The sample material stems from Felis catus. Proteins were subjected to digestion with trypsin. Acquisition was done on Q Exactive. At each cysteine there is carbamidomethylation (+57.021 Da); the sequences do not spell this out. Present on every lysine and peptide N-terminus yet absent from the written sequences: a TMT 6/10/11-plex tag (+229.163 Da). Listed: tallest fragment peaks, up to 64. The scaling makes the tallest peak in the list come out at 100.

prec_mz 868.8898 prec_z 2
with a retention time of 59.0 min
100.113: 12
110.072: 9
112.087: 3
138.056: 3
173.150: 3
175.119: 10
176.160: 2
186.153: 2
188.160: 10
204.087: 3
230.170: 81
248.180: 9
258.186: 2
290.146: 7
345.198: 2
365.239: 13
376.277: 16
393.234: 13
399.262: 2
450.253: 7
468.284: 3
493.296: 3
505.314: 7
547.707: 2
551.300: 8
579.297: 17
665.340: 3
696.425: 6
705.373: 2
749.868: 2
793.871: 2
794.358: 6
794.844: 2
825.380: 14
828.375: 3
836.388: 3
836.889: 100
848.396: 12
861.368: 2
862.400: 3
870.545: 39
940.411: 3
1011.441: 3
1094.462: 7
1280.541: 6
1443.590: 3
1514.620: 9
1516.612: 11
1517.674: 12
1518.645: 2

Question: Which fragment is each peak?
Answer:
m/z 230.17: intact tag
m/z 365.24: a1
m/z 376.28: y1
m/z 393.23: b1
m/z 450.25: b2
m/z 505.31: y2
m/z 551.30: a3
m/z 579.30: b3
m/z 665.34: y3
m/z 825.38: y4
m/z 836.89: p-CH4SO++
m/z 848.40: b6-CH4SO
m/z 940.41: y5
m/z 1011.44: y6
m/z 1280.54: y9-CH4SO

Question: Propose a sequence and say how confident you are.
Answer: YGEM[Oxidation]ADCCEK
Probability: 99%

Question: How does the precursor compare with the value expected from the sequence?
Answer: Taking 868.8883 as the calculated m/z, the error equals +1.7 ppm.

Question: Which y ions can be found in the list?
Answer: y1, y2, y3, y4, y5 and y6.